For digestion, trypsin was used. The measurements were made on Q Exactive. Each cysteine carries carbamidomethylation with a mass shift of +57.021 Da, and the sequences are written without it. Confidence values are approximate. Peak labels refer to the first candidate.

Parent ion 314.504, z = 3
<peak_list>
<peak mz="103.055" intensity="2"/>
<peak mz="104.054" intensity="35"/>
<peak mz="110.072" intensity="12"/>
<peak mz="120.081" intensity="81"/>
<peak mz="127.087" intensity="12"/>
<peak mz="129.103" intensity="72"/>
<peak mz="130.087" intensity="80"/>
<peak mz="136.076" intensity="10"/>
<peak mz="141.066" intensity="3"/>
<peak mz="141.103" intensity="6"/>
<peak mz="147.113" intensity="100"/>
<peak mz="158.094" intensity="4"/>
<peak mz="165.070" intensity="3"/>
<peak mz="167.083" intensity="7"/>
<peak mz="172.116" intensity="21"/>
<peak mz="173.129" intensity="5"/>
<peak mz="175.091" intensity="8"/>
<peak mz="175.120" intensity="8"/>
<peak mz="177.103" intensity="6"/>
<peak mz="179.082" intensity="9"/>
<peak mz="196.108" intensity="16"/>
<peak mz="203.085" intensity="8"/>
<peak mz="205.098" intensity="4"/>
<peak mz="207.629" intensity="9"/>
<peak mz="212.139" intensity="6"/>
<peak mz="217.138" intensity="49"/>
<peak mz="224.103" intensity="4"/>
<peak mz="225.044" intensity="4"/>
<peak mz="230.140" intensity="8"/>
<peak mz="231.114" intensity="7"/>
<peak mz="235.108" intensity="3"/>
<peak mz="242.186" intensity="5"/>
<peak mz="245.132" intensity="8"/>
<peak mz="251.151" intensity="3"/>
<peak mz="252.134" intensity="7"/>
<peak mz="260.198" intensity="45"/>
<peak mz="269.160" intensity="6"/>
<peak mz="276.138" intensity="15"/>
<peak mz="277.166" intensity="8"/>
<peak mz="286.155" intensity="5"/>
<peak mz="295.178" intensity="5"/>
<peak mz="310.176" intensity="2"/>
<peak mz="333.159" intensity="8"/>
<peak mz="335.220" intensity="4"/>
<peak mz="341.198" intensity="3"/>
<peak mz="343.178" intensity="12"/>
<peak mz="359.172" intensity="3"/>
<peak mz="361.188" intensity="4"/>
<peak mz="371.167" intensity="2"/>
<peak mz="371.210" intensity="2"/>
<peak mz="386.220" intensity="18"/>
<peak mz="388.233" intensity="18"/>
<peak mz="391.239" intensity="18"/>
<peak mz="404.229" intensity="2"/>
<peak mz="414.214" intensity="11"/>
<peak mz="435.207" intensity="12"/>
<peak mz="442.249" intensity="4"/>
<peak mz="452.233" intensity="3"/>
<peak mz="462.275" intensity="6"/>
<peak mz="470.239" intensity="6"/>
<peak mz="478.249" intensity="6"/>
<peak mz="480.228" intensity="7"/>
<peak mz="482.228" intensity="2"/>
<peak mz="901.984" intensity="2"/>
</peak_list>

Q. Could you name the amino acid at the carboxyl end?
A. Lysine, symbol K.

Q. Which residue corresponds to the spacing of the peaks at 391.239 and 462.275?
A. The gap equals 71.036 and corresponds to alanine (A), which has a residue mass of 71.037.

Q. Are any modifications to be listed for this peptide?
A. Yes, the peptide bears oxidation on M1.

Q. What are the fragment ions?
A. 147.113 y1, 260.198 y2, 391.239 y3, 462.275 y4, 276.138 b2, 333.159 b3, 167.083 b3^2+, 480.228 b4, 129.103 y1-18, 130.087 y1-17, 242.186 y2-18, 212.139 b2-64, 269.160 b3-64, 452.233 a4, 175.091 internal AM-28, 177.103 internal GF-28, 203.085 internal AM, 205.098 internal GF, 217.138 internal MI-28, 245.132 internal MI, 404.229 internal KGFA, 104.054 M immonium, 120.081 F immonium

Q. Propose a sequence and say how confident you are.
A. M[Oxidation]KGFAMIK (0.99)

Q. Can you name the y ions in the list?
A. y1, y2, y3 and y4.

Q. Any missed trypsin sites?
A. n = 1; after K2.

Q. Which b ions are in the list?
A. b2, b3 and b4.